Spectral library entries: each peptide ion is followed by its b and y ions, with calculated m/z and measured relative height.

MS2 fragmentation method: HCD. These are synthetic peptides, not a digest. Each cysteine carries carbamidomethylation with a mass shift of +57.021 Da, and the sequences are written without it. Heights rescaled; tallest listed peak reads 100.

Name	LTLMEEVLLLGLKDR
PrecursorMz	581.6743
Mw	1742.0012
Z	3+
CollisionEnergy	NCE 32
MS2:
- m/z 175.119 intensiteit 22 y1
- m/z 215.139 intensiteit 70 b2
- m/z 290.146 intensiteit 4 y2
- m/z 328.223 intensiteit 9 b3
- m/z 351.219 intensiteit 6 y6²⁺
- m/z 407.761 intensiteit 6 y7²⁺
- m/z 418.241 intensiteit 13 y3
- m/z 464.303 intensiteit 13 y8²⁺
- m/z 513.837 intensiteit 15 y9²⁺
- m/z 531.325 intensiteit 10 y4
- m/z 578.358 intensiteit 25 y10²⁺
- m/z 588.346 intensiteit 96 y5
- m/z 642.880 intensiteit 79 y11²⁺
- m/z 701.430 intensiteit 67 y6
- m/z 708.400 intensiteit 100 y12²⁺
- m/z 764.942 intensiteit 72 y13²⁺
- m/z 814.515 intensiteit 72 y7
- m/z 815.466 intensiteit 46 y14²⁺
- m/z 927.599 intensiteit 69 y8
- m/z 1026.667 intensiteit 24 y9
- m/z 1155.710 intensiteit 15 y10
- m/z 1284.752 intensiteit 23 y11
END

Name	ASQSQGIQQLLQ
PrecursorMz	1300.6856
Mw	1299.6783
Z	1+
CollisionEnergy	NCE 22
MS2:
- m/z 501.303 intensiteit 3 y4
- m/z 502.226 intensiteit 2 b5
- m/z 559.247 intensiteit 2 b6
- m/z 629.362 intensiteit 31 y5
- m/z 672.331 intensiteit 11 b7
- m/z 742.446 intensiteit 3 y6
- m/z 799.467 intensiteit 14 y7
- m/z 800.390 intensiteit 21 b8
- m/z 927.526 intensiteit 9 y8
- m/z 928.448 intensiteit 37 b9
- m/z 1014.558 intensiteit 12 y9
- m/z 1041.532 intensiteit 84 b10
- m/z 1142.616 intensiteit 7 y10
- m/z 1154.616 intensiteit 100 b11
END

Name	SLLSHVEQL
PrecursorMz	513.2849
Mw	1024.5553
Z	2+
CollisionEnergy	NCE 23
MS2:
- m/z 132.102 intensiteit 43 y1
- m/z 201.123 intensiteit 83 b2
- m/z 260.160 intensiteit 24 y2
- m/z 314.207 intensiteit 10 b3
- m/z 383.708 intensiteit 6 b7²⁺
- m/z 389.203 intensiteit 6 y3
- m/z 413.227 intensiteit 9 y7²⁺
- m/z 447.738 intensiteit 32 b8²⁺
- m/z 538.298 intensiteit 7 b5
- m/z 637.367 intensiteit 15 b6
- m/z 712.362 intensiteit 31 y6
- m/z 766.409 intensiteit 67 b7
- m/z 825.446 intensiteit 100 y7
- m/z 894.468 intensiteit 81 b8
END

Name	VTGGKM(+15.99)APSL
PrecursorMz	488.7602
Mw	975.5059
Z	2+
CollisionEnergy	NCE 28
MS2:
- m/z 132.102 intensiteit 13 y1
- m/z 201.123 intensiteit 61 b2
- m/z 219.134 intensiteit 5 y2
- m/z 258.145 intensiteit 1 b3
- m/z 295.652 intensiteit 1 b6²⁺
- m/z 315.166 intensiteit 1 b4
- m/z 316.187 intensiteit 29 y3
- m/z 331.171 intensiteit 4 b7²⁺
- m/z 360.191 intensiteit 1 y7²⁺
- m/z 379.697 intensiteit 9 b8²⁺
- m/z 387.224 intensiteit 4 y4
- m/z 388.702 intensiteit 16 y8²⁺
- m/z 423.213 intensiteit 6 b9²⁺
- m/z 439.226 intensiteit 46 y9²⁺
- m/z 443.261 intensiteit 2 b5
- m/z 534.259 intensiteit 4 y5
- m/z 590.297 intensiteit 2 b6
- m/z 661.334 intensiteit 24 b7
- m/z 719.376 intensiteit 9 y7
- m/z 758.387 intensiteit 7 b8
- m/z 776.397 intensiteit 100 y8
- m/z 845.419 intensiteit 9 b9
- m/z 877.445 intensiteit 33 y9
END

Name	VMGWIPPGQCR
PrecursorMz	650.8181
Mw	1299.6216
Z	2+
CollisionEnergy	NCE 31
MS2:
- m/z 175.119 intensiteit 2 y1
- m/z 231.116 intensiteit 5 b2
- m/z 288.138 intensiteit 7 b3
- m/z 309.145 intensiteit 2 y5²⁺
- m/z 335.150 intensiteit 1 y2
- m/z 357.671 intensiteit 18 y6²⁺
- m/z 474.217 intensiteit 10 b4
- m/z 520.230 intensiteit 2 y4
- m/z 587.301 intensiteit 5 b5
- m/z 617.282 intensiteit 6 y5
- m/z 714.335 intensiteit 100 y6
- m/z 827.419 intensiteit 16 y7
- m/z 1013.499 intensiteit 2 y8
- m/z 1070.520 intensiteit 12 y9
END

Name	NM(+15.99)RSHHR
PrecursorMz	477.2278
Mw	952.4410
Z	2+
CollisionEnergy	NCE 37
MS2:
- m/z 175.119 intensiteit 100 y1
- m/z 312.178 intensiteit 16 y2
- m/z 346.689 intensiteit 8 y5²⁺
- m/z 449.237 intensiteit 14 y3
- m/z 536.269 intensiteit 31 y4
- m/z 642.278 intensiteit 4 b5
END

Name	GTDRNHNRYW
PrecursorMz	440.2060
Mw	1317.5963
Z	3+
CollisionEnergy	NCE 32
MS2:
- m/z 159.076 intensiteit 12 b2
- m/z 205.097 intensiteit 100 y1
- m/z 341.157 intensiteit 10 b6²⁺
- m/z 368.160 intensiteit 7 y2
- m/z 388.185 intensiteit 22 y5²⁺
- m/z 398.178 intensiteit 11 b7²⁺
- m/z 430.204 intensiteit 27 b4
- m/z 476.229 intensiteit 25 b8²⁺
- m/z 523.257 intensiteit 29 y7²⁺
- m/z 524.262 intensiteit 35 y3
- m/z 544.247 intensiteit 28 b5
- m/z 580.771 intensiteit 77 y8²⁺
- m/z 631.295 intensiteit 11 y9²⁺
- m/z 638.305 intensiteit 100 y4
- m/z 775.363 intensiteit 9 y5
- m/z 795.349 intensiteit 7 b7
END

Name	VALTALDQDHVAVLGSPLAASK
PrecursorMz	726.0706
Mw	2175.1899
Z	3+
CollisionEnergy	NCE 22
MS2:
- m/z 147.113 intensiteit 9 y1
- m/z 171.113 intensiteit 50 b2
- m/z 234.145 intensiteit 4 y2
- m/z 284.197 intensiteit 31 b3
- m/z 305.182 intensiteit 5 y3
- m/z 385.245 intensiteit 21 b4
- m/z 422.250 intensiteit 7 y9²⁺
- m/z 456.282 intensiteit 15 b5
- m/z 471.785 intensiteit 5 y10²⁺
- m/z 532.772 intensiteit 7 b10²⁺
- m/z 569.366 intensiteit 8 b6
- m/z 582.306 intensiteit 15 b11²⁺
- m/z 586.356 intensiteit 9 y6
- m/z 617.825 intensiteit 32 b12²⁺
- m/z 667.359 intensiteit 33 b13²⁺
- m/z 673.388 intensiteit 11 y7
- m/z 723.901 intensiteit 15 b14²⁺
- m/z 730.409 intensiteit 69 y8
- m/z 746.910 intensiteit 7 y15²⁺
- m/z 752.412 intensiteit 8 b15²⁺
- m/z 804.423 intensiteit 40 y16²⁺
- m/z 843.493 intensiteit 25 y9
- m/z 860.965 intensiteit 62 y17²⁺
- m/z 896.484 intensiteit 71 y18²⁺
- m/z 942.562 intensiteit 9 y10
- m/z 947.007 intensiteit 100 y19²⁺
- m/z 1003.549 intensiteit 61 y20²⁺
- m/z 1013.599 intensiteit 9 y11
- m/z 1039.068 intensiteit 19 y21²⁺
END